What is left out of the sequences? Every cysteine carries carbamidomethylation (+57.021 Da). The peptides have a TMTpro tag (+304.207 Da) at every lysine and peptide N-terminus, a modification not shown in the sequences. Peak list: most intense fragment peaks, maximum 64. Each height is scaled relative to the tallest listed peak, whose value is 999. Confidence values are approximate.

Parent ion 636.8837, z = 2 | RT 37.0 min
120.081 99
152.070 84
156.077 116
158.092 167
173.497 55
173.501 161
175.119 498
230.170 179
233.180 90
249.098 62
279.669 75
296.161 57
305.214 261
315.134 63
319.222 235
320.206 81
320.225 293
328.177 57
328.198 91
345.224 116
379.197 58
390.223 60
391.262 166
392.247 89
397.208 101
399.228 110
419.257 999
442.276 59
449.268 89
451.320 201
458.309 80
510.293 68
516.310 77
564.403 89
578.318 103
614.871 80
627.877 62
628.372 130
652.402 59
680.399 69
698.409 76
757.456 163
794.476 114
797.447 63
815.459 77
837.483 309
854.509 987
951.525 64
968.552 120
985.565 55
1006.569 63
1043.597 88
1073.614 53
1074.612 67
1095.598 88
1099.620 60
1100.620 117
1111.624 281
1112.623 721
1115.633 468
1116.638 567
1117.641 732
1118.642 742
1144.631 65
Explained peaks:
mz,ion
175.119,y1
345.224,y3
458.309,y4
757.456,y7
854.509,y8
419.257,b1
516.310,b2
815.459,b5
985.565,b7
158.092,y1-NH3
328.198,y3-NH3
837.483,y8-NH3
797.447,b5-H2O
391.262,a1
627.877,parent-H2O²⁺
628.372,parent-NH3²⁺
296.161,int(PPT)
397.208,int(PPTT)
510.293,int(PPTTI)
305.214,tag ion
Peptide call: NPPTTIGLR [near certain]
Molecular formula: C50[13C]7H98N14[15N]2O16; Monoisotopic mass: 1271.7522 Da; Mass error: +0.5 ppm; Matched intensity: 39%; Bonds covered: 6 of 8; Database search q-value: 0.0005; From protein: Telomeric repeat-binding factor (Terf2, D3ZJF7); Residues: 315-323; Observed mass: 1271.753 Da; Stretches of unproven order: P3-T5

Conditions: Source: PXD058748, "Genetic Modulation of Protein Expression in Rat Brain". Derived from Rattus norvegicus. Conditions of this sample: material: whole brain. Protein cleavage by trypsin. The mass spectrometer used was Orbitrap Fusion, with HCD as the fragmentation method.